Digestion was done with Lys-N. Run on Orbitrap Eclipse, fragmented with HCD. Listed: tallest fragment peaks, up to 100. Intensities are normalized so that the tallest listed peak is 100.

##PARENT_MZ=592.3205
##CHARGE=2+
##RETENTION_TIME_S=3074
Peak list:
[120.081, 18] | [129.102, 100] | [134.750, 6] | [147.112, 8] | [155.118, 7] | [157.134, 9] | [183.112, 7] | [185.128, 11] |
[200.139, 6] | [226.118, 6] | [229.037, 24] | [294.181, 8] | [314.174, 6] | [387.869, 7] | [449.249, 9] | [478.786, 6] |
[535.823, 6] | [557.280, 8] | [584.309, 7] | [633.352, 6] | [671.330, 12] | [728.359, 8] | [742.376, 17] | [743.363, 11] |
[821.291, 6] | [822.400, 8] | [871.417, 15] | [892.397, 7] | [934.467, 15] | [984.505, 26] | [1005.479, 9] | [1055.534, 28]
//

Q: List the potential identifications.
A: KALEAFETFK
Conf.: 0.99
Runners-up: -

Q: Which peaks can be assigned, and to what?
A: 147.11 y1 | 294.18 y2 | 742.38 y6 | 871.42 y7 | 984.51 y8 | 1055.53 y9 | 200.14 b2 | 129.10 y1-H2O | 183.11 b2-NH3 | 120.08 imm F

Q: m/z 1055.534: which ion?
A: The signal at m/z 1055.534 corresponds to y9, namely the last 9 residues (ALEAFETFK), charge 1+.